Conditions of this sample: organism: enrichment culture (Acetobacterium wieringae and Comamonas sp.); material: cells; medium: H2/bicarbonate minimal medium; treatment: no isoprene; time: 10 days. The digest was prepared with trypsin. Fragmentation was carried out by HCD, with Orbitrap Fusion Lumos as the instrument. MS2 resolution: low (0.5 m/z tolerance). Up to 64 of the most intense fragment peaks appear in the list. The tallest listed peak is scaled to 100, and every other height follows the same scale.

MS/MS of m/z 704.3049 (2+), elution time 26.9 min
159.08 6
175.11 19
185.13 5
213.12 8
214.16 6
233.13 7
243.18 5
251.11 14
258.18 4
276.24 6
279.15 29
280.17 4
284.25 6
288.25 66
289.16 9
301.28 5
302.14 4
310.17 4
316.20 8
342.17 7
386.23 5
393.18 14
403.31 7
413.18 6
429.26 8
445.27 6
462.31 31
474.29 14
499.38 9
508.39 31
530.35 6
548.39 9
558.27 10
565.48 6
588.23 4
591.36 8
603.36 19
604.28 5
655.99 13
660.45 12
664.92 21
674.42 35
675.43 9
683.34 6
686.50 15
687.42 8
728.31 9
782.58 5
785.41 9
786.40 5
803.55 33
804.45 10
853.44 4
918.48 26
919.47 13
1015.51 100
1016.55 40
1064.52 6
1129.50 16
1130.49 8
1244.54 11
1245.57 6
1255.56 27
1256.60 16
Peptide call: YDNPDEAEADIR
Conf.: 99%
Other possibilities: none close
Mods: none; Elemental formula: C58H86N16O25; Calculated monoisotopic mass: 1406.5950 Da; Mass error: +0.2 ppm; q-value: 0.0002
Matched peaks: 175.11 y1; 251.11 a2; 279.15 b2; 288.25 y2; 386.23 y3-NH3; 393.18 b3; 403.31 y3; 462.31 a4; 474.29 y4; 499.38 y9-H2O^2; 508.39 y9^2; 565.48 y10^2; 588.23 b5-NH3; 603.36 y5; 604.28 y5 isotope; 674.42 y6; 675.43 y6 isotope; 785.41 y7-H2O; 803.55 y7; 804.45 y7 isotope; 918.48 y8; 919.47 y8 isotope; 1015.51 y9; 1016.55 y9 isotope; 1129.50 y10; 1130.49 y10 isotope; 1244.54 y11; 1245.57 y11 isotope